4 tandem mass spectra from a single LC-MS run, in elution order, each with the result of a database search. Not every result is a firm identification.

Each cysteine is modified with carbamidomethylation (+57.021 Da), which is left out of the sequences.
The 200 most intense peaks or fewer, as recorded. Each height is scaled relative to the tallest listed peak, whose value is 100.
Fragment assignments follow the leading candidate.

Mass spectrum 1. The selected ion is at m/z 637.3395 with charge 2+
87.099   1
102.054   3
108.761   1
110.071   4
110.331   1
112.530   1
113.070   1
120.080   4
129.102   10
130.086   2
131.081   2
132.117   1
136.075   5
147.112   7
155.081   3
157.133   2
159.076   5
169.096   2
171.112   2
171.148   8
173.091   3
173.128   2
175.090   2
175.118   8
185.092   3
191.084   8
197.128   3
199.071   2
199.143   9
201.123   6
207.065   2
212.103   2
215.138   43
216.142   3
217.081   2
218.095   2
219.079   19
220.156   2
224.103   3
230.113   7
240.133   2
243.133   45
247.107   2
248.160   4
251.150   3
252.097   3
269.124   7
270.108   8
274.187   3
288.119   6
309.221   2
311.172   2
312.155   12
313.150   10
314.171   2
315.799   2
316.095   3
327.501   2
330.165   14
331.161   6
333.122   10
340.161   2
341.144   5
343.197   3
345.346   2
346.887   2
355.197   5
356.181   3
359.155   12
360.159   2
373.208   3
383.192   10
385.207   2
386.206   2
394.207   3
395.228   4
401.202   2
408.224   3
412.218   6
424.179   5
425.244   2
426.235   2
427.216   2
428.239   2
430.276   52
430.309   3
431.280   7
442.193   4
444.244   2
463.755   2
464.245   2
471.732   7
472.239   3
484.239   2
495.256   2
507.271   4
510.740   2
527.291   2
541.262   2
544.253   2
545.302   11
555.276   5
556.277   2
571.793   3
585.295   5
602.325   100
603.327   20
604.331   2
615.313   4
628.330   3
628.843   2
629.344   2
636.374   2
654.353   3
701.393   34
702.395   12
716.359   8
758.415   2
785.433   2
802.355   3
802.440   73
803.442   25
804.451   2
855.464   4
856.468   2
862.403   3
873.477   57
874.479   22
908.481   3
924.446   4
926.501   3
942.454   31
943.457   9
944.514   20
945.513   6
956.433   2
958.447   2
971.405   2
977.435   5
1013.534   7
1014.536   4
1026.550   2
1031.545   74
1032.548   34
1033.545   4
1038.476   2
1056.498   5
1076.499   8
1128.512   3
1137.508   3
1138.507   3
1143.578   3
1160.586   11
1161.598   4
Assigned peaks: 602.325 -> y6+, 1031.545 -> y11+, 802.440 -> y8+, 873.477 -> y9+, 430.276 -> y4+, 243.133 -> b2+, 215.138 -> a2+, 701.393 -> y7+, 1032.548 -> y11+ 13C, 803.442 -> y8+ 13C, 874.479 -> y9+ 13C, 944.514 -> y10+, 603.327 -> y6+ 13C, 330.165 -> b3+, 312.155 -> b3-H2O+, 359.155 -> internal ESAA, 702.395 -> y7+ 13C, 545.302 -> y5+, 1160.586 -> y12+, 383.192 -> b4-H2O+, 199.143 -> internal VV, 175.118 -> y1+, 270.108 -> internal ESA-H2O, 171.148 -> internal VV-CO, 230.113 -> internal SAA, 431.280 -> y4+ 13C, 1013.534 -> y11-H2O+, 201.123 -> internal TV, 288.119 -> internal ESA, 331.161 -> internal SAAT, 945.513 -> y10+ 13C, 555.276 -> b6-H2O+, 159.076 -> internal SA, 585.295 -> y6-NH3+, 1033.545 -> y11+ 13C2, 507.271 -> y11-H2O++, 855.464 -> y9-H2O+, 1161.598 -> y12+ 13C, 1014.536 -> y11-H2O+ 13C, 274.187 -> y2+, 628.330 -> precursor-H2O++, 155.081 -> internal AT-H2O, 173.091 -> internal AT, 102.054 -> immonium E, 926.501 -> y10-H2O+, 373.208 -> a4+, 343.197 -> internal AATV, 216.142 -> a2+ 13C, 571.793 -> y12-H2O++, 360.159 -> internal ESAA 13C, 212.103 -> internal SAA-H2O, 556.277 -> b6-H2O+ 13C, 604.331 -> y6+ 13C2, 217.081 -> internal ES, 463.755 -> y10-H2O++, 804.451 -> y8+ 13C2, 856.468 -> y9-H2O+ 13C, 428.239 -> y9-H2O++, 131.081 -> internal SA-CO, 199.071 -> internal ES-H2O, 401.202 -> b4+, 464.245 -> y10-NH3++, 173.128 -> internal TV-CO
Interpretation: IESAATVGN[Deamidated]GVVR [high]
PTMs: deamidation on N9
Calculated mass: 1272.6674 Da
Cleavages seen: 11 of 12

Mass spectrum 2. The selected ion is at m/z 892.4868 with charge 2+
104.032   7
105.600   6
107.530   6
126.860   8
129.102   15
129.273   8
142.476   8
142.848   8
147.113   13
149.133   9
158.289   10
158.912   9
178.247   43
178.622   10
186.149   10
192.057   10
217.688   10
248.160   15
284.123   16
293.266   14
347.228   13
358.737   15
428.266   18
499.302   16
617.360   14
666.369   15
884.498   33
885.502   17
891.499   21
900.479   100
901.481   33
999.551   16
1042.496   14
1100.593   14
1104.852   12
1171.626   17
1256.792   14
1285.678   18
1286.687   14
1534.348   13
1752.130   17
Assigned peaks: 900.479 -> y9+, 901.481 -> y9+ 13C, 884.498 -> b8+, 428.266 -> b3+, 1285.678 -> y13+, 885.502 -> b8+ 13C, 1171.626 -> y12+, 499.302 -> b4+, 284.123 -> internal PAN[Deamidated], 999.551 -> y10+, 129.102 -> y1-H2O+, 666.369 -> b6-H2O+, 248.160 -> y2+, 1286.687 -> y13+ 13C, 1100.593 -> y11+, 617.360 -> y6+, 347.228 -> y3+, 147.113 -> y1+
Interpretation: KLWANATVPAN[Deamidated]AAQVTK [fairly high]
PTMs: deamidation on N11
Calculated mass: 1782.9628 Da
Cleavages seen: 10 of 16

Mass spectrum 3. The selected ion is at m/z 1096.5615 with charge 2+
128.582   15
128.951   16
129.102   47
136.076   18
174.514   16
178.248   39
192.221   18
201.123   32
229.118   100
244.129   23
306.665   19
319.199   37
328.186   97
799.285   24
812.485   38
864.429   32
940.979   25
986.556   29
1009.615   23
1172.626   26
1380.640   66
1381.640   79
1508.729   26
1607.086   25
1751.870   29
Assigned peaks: 229.118 -> b2+, 328.186 -> b3+, 1381.640 -> y12+ 13C, 1380.640 -> y12+, 129.102 -> y1-H2O+, 812.485 -> b7+, 319.199 -> y3+, 201.123 -> a2+, 864.429 -> y7-H2O+, 1751.870 -> y15+, 1508.729 -> y13+, 244.129 -> internal DK
Interpretation: DLVIDKKPTGENW[Oxidation]DFVTAK [very low]

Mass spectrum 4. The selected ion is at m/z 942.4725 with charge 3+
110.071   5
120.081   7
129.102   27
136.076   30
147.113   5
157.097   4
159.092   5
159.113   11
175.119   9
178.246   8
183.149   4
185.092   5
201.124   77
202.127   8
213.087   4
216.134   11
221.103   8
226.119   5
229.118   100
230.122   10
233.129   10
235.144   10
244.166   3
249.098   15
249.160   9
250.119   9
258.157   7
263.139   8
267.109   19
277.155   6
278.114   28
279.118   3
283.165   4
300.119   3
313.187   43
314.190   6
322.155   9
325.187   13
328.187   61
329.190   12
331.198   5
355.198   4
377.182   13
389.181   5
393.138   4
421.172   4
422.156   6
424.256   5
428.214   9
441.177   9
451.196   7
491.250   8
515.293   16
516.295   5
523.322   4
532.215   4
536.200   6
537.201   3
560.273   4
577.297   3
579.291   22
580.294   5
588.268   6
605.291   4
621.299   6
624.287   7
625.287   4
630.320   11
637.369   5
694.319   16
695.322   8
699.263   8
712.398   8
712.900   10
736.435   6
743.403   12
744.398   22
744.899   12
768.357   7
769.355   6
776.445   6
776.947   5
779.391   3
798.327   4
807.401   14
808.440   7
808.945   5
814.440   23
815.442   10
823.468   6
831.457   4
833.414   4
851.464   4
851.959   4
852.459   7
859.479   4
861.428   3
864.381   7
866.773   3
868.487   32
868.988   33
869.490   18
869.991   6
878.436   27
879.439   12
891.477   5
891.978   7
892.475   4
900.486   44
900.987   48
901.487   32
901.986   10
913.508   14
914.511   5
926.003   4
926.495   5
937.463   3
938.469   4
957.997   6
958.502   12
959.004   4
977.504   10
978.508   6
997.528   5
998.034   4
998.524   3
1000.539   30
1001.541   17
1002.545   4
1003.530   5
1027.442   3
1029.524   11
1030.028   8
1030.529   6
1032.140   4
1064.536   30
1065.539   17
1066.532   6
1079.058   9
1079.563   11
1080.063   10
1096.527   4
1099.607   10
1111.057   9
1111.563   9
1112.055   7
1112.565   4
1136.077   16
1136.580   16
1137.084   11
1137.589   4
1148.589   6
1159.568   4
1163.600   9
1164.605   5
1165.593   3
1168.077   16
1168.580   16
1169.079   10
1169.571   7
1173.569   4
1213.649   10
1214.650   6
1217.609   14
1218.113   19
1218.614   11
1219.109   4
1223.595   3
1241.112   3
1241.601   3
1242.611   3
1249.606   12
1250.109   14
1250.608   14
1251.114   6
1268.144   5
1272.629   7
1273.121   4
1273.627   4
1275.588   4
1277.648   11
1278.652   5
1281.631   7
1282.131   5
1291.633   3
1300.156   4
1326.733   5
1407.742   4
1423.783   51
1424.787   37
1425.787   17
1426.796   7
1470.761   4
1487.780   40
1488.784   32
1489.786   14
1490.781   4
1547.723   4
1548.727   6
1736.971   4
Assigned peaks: none made
Interpretation: none found

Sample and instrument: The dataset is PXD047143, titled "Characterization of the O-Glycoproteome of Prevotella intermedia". The sample was sourced from Prevotella intermedia ATCC 25611 = DSM 20706. Sample details: strain: ATCC 25611. Digested with trypsin. Instrument = Orbitrap Fusion Lumos.